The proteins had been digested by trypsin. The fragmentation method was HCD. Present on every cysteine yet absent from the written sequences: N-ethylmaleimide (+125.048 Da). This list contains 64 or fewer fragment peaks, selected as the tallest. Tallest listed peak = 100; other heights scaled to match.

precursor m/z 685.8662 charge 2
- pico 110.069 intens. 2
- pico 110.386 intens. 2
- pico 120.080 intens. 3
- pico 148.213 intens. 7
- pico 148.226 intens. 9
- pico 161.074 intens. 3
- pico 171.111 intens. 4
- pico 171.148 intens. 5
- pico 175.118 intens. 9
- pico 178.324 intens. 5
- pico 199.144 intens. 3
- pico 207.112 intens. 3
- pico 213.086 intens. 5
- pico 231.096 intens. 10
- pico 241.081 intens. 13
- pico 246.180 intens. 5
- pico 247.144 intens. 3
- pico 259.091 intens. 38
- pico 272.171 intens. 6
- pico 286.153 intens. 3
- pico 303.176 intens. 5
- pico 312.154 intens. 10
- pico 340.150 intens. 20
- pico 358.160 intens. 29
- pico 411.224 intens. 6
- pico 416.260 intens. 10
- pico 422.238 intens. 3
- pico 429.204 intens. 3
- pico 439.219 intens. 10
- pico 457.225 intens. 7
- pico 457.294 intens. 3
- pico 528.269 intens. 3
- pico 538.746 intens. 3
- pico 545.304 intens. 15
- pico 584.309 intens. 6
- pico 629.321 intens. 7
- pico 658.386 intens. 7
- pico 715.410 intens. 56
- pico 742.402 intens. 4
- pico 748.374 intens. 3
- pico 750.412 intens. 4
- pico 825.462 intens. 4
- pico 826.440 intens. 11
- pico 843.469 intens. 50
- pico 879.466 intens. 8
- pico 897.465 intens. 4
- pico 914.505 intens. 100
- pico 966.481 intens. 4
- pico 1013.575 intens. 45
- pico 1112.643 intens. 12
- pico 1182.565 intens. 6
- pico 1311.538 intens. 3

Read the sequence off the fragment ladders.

The neutral mass of the precursor (m/z 685.8662, 2+) is 1369.718 Da.

Stepping through the y ions from the C-terminus, beginning from water plus a proton (19.018):
y1 175.118: +156.100 = R
y2 303.176: +128.058 = Q
y3 416.260: +113.084 = L/I
y4 545.304: +129.044 = E
y5 658.386: +113.082 = L/I
y6 715.410: +57.024 = G
y7 843.469: +128.059 = Q
y8 914.505: +71.036 = A
y9 1013.575: +99.070 = V
y10 1112.643: +99.068 = V
MH+ - last y ion: 258.08 = perhaps E + E

b ladder as read from the N-terminus, with a proton (1.007) as the base:
b2 259.091: +258.084 = perhaps E + E
b3 358.160: +99.069 = V
b4 457.225: +99.065 = V
b5 528.269: +71.044 = A
b(n) 826.440: +298.171 = an unresolved gap

That gives [258.084 Da]VVAQGLELQR; these steps do not settle the rest. L = Leu or Ile.

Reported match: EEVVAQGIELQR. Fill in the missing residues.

258.084: EE, 258.085 by calculation
The whole peptide comes to 1369.720 Da, against 1369.718 measured.

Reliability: almost certain, 99%
Marked peaks:
- y1, 175.118
- y2, 303.176
- y3, 416.260
- y4, 545.304
- y5, 658.386
- y6, 715.410
- y7, 843.469
- y7²⁺, 422.238
- y8, 914.505
- y9, 1013.575
- y10, 1112.643
- b2, 259.091
- b3, 358.160
- b4, 457.225
- b5, 528.269
- b8, 826.440
- y2-NH3, 286.153
- y7-H2O, 825.462
- y8-NH3, 897.465
- b2-H2O, 241.081
- b3-H2O, 340.150
- b4-H2O, 439.219
- a2, 231.096
- int. VA, 171.111
- int. VV-CO, 171.148
- int. VV, 199.144